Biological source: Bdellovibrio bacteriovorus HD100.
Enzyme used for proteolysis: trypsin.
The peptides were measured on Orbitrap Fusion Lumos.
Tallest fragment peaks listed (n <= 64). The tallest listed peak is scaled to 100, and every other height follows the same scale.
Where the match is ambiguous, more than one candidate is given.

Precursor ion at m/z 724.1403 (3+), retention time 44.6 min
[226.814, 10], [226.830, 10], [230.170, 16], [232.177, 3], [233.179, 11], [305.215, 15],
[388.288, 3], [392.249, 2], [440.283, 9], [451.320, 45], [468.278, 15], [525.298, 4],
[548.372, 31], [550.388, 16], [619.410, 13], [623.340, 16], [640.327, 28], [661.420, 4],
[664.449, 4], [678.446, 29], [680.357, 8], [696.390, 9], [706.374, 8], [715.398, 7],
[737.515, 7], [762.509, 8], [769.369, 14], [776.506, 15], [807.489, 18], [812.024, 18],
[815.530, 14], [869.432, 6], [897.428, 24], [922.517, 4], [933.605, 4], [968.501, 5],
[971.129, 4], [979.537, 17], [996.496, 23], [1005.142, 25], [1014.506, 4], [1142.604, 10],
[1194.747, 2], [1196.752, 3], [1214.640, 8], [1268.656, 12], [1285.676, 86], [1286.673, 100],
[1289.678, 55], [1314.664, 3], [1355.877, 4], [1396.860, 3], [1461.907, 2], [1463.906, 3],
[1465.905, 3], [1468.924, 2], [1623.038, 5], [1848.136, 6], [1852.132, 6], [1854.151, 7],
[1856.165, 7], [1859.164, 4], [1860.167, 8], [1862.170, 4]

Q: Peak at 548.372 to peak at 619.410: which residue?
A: Here the gap is 71.038, a match for alanine (A) with its residue mass of 71.037.

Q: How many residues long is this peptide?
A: Its length is 9 residues.

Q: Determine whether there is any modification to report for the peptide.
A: Yes, a TMTpro tag on the N-terminus, a TMTpro tag on K1, a TMTpro tag on K3 and a TMTpro tag on K9.

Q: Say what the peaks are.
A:
y1	451.320
y2	548.372
y3	619.410
y5	815.530
b1	737.515
b4	1355.877
b4(2+)	678.446
b6(2+)	776.506
b7	1623.038
b7(2+)	812.024
intact tag	305.215

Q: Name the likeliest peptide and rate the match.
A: (tmtpro)-K(tmtpro)GK(tmtpro)EPVAPK(tmtpro), 0.99
Another precursor seems to contribute: (tmtpro)-YGDEQVK(tmtpro), charge 2, m/z 723.91; its peaks: b2 525.298, y2 550.388, b3 640.327, b4 769.369, y4 807.489, b5 897.428, y5 922.517, y6 979.537, b6 996.496